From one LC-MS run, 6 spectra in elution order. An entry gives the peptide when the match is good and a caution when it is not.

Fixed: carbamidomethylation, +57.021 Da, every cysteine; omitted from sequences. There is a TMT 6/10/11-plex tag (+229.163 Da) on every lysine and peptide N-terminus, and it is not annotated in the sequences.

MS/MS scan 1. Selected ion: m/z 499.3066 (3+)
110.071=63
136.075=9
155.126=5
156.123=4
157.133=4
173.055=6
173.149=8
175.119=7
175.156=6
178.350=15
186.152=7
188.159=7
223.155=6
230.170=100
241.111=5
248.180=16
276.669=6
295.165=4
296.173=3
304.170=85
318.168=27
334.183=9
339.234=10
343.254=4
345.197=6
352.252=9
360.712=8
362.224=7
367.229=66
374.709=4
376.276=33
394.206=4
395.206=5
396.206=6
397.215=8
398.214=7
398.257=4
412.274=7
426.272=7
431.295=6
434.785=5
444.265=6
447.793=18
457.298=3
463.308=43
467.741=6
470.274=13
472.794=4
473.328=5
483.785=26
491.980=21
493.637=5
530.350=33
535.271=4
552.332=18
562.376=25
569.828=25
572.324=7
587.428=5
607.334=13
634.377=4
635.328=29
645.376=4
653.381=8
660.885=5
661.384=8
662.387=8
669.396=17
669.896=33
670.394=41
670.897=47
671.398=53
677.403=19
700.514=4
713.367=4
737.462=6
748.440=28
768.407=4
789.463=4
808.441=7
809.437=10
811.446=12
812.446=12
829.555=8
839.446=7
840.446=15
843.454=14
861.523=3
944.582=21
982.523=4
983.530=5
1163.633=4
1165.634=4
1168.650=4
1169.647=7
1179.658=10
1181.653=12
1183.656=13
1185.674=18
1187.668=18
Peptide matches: unassigned

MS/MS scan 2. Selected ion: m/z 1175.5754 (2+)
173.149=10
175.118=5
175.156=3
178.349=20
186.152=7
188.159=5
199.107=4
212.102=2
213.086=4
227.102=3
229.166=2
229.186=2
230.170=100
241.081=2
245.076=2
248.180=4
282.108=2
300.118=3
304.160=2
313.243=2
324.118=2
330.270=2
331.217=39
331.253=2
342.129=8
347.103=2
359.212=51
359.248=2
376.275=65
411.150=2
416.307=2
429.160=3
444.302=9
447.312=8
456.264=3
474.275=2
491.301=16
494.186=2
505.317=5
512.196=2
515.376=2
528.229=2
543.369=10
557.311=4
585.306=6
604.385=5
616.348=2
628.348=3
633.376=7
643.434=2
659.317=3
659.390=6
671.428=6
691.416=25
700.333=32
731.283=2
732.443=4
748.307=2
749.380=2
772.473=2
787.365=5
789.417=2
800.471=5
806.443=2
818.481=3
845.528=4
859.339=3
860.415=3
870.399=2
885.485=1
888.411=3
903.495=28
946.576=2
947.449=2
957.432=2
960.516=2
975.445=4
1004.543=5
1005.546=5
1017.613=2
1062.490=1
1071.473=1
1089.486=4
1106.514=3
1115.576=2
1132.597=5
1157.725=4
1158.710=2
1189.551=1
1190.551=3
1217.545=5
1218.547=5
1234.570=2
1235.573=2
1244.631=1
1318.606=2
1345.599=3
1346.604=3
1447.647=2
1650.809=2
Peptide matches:
#1 EPEDSTSNQQTPDSIDK with an M+1 precursor, probability 99%
Source protein: Neurabin-1 (PPP1R9A, Q9ULJ8)
Matched peaks: y1 376.275; y2 491.301; y3 604.385; y4 691.416; y5 806.443; y6 903.495; y7 1004.543; y8 1132.597; y15++ 947.449; b1 359.212; b2 456.264; b3 585.306; b4 700.333; b5 787.365; b6 888.411; b7 975.445; b8 1089.486; b9 1217.545; b10 1345.599; y1-NH3 359.248; y2-NH3 474.275; y5-NH3 789.417; y6-H2O 885.485; y8-NH3 1115.576; b6-H2O 870.399; b7-H2O 957.432; b8-H2O 1071.473; a1 331.217; a3 557.311; a6 860.415; a9 1189.551; internal TP 199.107; internal PD 213.086; internal PE 227.102; internal ED 245.076; internal PDS-H2O 282.108; internal PDS 300.118; internal PED-H2O 324.118; internal PED 342.129; internal PEDS 429.160; internal PDSID 528.229; tag ion 230.170; y7 isotope 1005.546; a9 isotope 1190.551; b9 isotope 1218.547; b10 isotope 1346.604

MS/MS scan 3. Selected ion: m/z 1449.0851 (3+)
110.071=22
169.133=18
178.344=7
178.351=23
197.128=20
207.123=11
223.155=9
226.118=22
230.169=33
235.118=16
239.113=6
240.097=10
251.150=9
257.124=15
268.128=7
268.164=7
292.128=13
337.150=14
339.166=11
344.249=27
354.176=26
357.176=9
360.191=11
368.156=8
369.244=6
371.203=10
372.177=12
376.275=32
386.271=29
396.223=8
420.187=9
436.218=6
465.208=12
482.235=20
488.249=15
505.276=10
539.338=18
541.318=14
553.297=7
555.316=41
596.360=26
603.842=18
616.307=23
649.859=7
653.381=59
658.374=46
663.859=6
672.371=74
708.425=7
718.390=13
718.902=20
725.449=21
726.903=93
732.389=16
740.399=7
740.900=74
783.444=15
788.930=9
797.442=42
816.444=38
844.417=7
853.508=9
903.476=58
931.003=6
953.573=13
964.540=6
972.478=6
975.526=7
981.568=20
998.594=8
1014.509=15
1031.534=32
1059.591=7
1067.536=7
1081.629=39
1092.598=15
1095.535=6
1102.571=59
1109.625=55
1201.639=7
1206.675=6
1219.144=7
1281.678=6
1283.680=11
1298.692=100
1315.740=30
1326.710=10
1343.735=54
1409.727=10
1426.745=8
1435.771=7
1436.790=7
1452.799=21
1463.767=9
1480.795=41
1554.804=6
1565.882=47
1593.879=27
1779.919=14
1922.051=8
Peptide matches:
#1 RPLEQQQPHHIPTSAPVYQQ[+0.9840]PQQQPVAQSYGGYK, probability 60%
#2 RPLEQQQPHHIPTSAPVYQQPQQQPVAQSYGGYK with an M+1 precursor, probability 15%
#3 RPLEQQQPHHIPTSAPVYQ[+0.9840]QPQQQPVAQSYGGYK, probability 10%
The extra dalton could be deamidation or an isotope peak.
Source protein: LIM and SH3 domain protein 1 (LASP1, Q14847)
Matched peaks for the first candidate: y1 376.275; y2 539.338; y3 596.360; y4 653.381; y5 816.444; y6 903.476; y7 1031.534; y8 1102.571; y9 1201.639; y10 1298.692; y11 1426.745; y12 1554.804; y14 1779.919; b1 386.271; b4 725.449; b5 853.508; b6 981.568; b7 1109.625; b7++ 555.316; b8 1206.675; b8++ 603.842; b9 1343.735; b9++ 672.371; b10 1480.795; b10++ 740.900; b11 1593.879; b11++ 797.442; b15++ 975.526; b19++ 1219.144; b20++ 1283.680; y7-NH3 1014.509; y11-NH3 1409.727; b4-NH3 708.425; b6-NH3 964.540; b7-NH3 1092.598; b9-NH3 1326.710; b9-NH3++ 663.859; b10-NH3 1463.767; b10-NH3++ 732.389; b11-NH3++ 788.930; b14-H2O++ 931.003; a6 953.573; a7 1081.629; a9 1315.740; a10 1452.799; a11 1565.882; internal PV-CO 169.133; internal PV 197.128; internal PH-CO 207.123; internal HI-CO 223.155; internal QP 226.118; internal PH 235.118; internal HI 251.150; internal QQ 257.124; internal APV 268.164; internal YQ 292.128; internal QQP 354.176; internal PTSA 357.176; internal PVY 360.191; internal PHH 372.177; internal QPVA 396.223; internal QQQP 482.235; internal PVYQ 488.249; internal PTSAPV 553.297; imm(H) 110.071; tag ion 230.169

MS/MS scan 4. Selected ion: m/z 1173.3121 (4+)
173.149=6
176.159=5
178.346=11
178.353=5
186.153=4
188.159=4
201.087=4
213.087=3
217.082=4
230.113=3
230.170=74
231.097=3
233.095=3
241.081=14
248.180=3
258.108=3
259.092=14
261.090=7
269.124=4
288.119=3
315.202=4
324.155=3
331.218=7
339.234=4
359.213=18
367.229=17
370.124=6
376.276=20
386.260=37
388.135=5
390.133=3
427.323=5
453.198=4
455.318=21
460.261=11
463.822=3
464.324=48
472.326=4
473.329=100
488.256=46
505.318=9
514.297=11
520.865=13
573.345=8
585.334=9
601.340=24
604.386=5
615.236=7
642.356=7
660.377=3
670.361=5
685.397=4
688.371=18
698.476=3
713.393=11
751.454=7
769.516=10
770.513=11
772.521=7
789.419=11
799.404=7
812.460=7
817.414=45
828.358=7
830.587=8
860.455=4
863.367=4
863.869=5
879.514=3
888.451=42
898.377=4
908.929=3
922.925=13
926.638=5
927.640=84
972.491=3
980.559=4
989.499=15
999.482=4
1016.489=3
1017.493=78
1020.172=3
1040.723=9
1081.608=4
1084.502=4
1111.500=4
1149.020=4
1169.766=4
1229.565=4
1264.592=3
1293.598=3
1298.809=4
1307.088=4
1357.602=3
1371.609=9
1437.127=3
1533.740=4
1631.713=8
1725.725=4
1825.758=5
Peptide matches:
#1 EEISEAEPGGGSSGDGRPPEESTQEMMEEEEEIPKPK with an M+1 precursor, probability 99%
Source protein: Eukaryotic peptide chain release factor GTP-binding subunit ERF3A (Gspt1, Q8R050)
Matched peaks: y1 376.276; y2 473.329; y3 830.587; y4 927.640; y4++ 464.324; y5 1040.723; y5++ 520.865; y6 1169.766; y7 1298.809; y22+++ 1020.172; b1 359.213; b2 488.256; b3 601.340; b4 688.371; b5 817.414; b6 888.451; b7 1017.493; b15 1631.713; b17++ 922.925; b20++ 1084.502; b21++ 1149.020; b24++ 1307.088; b25++ 1371.609; b26++ 1437.127; y2-H2O 455.318; b4-H2O 670.361; b5-H2O 799.404; b7-H2O 999.482; a1 331.218; a2 460.261; a3 573.345; a4 660.377; a5 789.419; a6 860.455; a7 989.499; internal EA 201.087; internal SE 217.082; internal TQ 230.113; internal EE-CO 231.097; internal EM-CO 233.095; internal EE-H2O 241.081; internal QE 258.108; internal EE 259.092; internal EM 261.090; internal PGGG 269.124; internal SEA 288.119; internal PPE 324.155; internal EEE-H2O 370.124; internal EEE 388.135; internal MEE 390.133; internal PPEE 453.198; tag ion 230.170

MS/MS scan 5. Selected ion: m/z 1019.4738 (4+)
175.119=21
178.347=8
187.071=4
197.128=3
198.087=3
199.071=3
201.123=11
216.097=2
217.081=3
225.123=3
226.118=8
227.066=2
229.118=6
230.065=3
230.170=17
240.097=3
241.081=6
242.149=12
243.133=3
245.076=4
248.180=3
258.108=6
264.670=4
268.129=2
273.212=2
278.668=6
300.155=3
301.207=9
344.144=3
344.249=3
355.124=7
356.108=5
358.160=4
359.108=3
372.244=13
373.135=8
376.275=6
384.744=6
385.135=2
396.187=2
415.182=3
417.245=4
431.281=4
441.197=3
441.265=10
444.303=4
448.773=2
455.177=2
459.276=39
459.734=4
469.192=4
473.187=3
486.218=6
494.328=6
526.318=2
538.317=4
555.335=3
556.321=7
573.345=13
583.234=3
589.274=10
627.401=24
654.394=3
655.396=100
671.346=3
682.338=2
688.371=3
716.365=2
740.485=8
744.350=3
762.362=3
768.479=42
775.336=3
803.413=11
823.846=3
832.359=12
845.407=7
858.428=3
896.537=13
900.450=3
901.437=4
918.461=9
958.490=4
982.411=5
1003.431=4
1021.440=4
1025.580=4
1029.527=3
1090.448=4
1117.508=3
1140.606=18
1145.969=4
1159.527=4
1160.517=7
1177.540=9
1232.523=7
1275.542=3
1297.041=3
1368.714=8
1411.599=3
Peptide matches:
#1 AASPVLQEDIDIEGVQSEGQDNGAEDSGDTEDELRR with an M+1 precursor, probability 98%
Source protein: DNA repair protein XRCC1 (XRCC1, P18887)
Matched peaks: y1 175.119; y3 444.303; y4 573.345; y5 688.371; y7 918.461; y7++ 459.734; y10 1177.540; y10++ 589.274; y14++ 775.336; y15++ 832.359; y18++ 982.411; y20++ 1090.448; y23++ 1232.523; y24++ 1297.041; b1 301.207; b2 372.244; b3 459.276; b5 655.396; b6 768.479; b7 896.537; b8 1025.580; b9 1140.606; b11 1368.714; y4-H2O 555.335; y5-NH3 671.346; y7-H2O 900.450; y7-NH3 901.437; y10-H2O 1159.527; y10-NH3 1160.517; y11-NH3 1275.542; y15-NH3++ 823.846; y21-NH3++ 1145.969; b3-H2O 441.265; b4-H2O 538.317; a1 273.212; a2 344.249; a3 431.281; a5 627.401; a6 740.485; internal EG 187.071; internal PV 197.128; internal QS-H2O 198.087; internal SE-H2O 199.071; internal DI-CO 201.123; internal QS 216.097; internal SE 217.081; internal IE-H2O 225.123; internal ED-H2O 227.066; internal DI 229.118; internal QE-H2O 240.097; internal LQ 242.149; internal IE 243.133; internal ED 245.076; internal QE 258.108; internal IEG 300.155; internal DID 344.144; internal QED-H2O 355.124; internal EDI 358.160; internal QED 373.135; internal DIEG 415.182; internal EDID 473.187; internal LQED 486.218; internal PVLQED 682.338; tag ion 230.170

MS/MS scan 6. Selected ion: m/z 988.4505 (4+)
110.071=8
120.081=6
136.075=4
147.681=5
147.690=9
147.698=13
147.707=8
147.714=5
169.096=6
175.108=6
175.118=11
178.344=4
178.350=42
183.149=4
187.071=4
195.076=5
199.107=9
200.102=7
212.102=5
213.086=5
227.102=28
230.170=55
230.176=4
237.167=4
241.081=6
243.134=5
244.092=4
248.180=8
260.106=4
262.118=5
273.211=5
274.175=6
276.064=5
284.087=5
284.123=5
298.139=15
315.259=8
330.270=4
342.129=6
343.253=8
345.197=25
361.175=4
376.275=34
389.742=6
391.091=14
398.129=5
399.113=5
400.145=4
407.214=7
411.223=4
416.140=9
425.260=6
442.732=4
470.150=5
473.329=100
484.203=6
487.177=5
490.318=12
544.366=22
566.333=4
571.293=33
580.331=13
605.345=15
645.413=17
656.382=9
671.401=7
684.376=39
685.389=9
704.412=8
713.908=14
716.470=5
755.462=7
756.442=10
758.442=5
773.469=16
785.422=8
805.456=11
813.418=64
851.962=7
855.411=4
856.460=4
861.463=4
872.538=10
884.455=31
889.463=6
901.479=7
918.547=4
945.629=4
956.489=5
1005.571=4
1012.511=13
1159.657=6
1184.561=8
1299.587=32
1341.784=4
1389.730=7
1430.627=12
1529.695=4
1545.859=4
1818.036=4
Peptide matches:
#1 DPELEAQGDDMVCDDPEAGEMTSEN[+0.9840]LVQTAPK, probability 70%
#2 DPELEAQGDDMVCDDPEAGEMTSENLVQTAPK with an M+1 precursor, probability 20%
The extra dalton could be deamidation or an isotope peak.
Source protein: ATP-dependent RNA helicase DDX24 (DDX24, Q9GZR7)
Matched peaks for the first candidate: y1 376.275; y2 473.329; y2++ 237.167; y3 544.366; y4 645.413; y5 773.469; y6 872.538; b1 345.197; b3 571.293; b4 684.376; b5 813.418; b6 884.455; b7 1012.511; b9 1184.561; b10 1299.587; b11 1430.627; b12 1529.695; y5-H2O 755.462; y5-NH3 756.442; a4 656.382; a5 785.422; a6 856.460; internal AP 169.096; internal GE 187.071; internal PE-CO 199.107; internal AQ 200.102; internal DP 213.086; internal PE 227.102; internal EL 243.134; internal VC 260.106; internal CD 276.064; internal PEA 298.139; internal DPE 342.129; internal CDD 391.091; internal QGDD 416.140; internal PEAGE 484.203; tag ion 230.170

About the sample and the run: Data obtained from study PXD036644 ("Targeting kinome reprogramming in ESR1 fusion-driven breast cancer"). Species listed for the study: Homo sapiens and Mus musculus. Cryo-pulverized tumors lysed in 8M urea, LysC/trypsin digested, TMT11 labelled, high-pH RP fractionated (96 to 25 fractions); Fe-NTA phosphopeptide enrichment; Easy-nLC 1200 with Orbitrap Fusion Lumos, HCD. The proteins were cleaved with trypsin. The peptide ions were fragmented by HCD.